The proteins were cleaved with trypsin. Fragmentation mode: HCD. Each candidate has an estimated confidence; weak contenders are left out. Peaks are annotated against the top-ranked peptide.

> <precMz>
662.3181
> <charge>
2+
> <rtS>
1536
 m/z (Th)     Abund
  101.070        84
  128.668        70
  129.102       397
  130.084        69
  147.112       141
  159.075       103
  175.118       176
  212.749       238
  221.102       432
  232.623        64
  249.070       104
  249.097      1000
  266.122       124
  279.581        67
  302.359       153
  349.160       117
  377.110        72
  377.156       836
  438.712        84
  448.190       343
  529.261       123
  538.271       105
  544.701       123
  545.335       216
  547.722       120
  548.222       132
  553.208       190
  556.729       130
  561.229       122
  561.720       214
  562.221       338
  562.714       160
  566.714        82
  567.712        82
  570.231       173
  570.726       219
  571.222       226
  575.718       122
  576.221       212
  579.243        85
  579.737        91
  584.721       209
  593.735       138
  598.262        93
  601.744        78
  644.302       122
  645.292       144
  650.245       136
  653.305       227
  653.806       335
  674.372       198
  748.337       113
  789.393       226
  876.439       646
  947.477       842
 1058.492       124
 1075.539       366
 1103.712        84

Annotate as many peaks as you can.
147.112: y1 | 545.335: y4 | 674.372: y5 | 789.393: y6 | 876.439: y7 | 438.712: y7^2 | 947.477: y8 | 1075.539: y9 | 538.271: y9^2 | 249.097: b2 | 377.156: b3 | 448.190: b4 | 650.245: b6 | 129.102: y1-18 | 130.084: y1-17 | 1058.492: y9-17 | 529.261: y9-18^2 | 221.102: a2 | 349.160: a3 | 653.305: p-18^2 | 653.806: p-17^2 | 159.075: internal AS | 266.122: internal HQ | 101.070: immonium Q

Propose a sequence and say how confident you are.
{"(-17.03)-QHQASDEIREK": "99%"}

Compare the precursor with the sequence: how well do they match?
The m/z should be 662.3180 in theory, so the error is +0.1 ppm.

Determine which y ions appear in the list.
y1, y4, y5, y6, y7, y8 and y9.

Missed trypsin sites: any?
The missed-cleavage count is 1, with no cut after R9.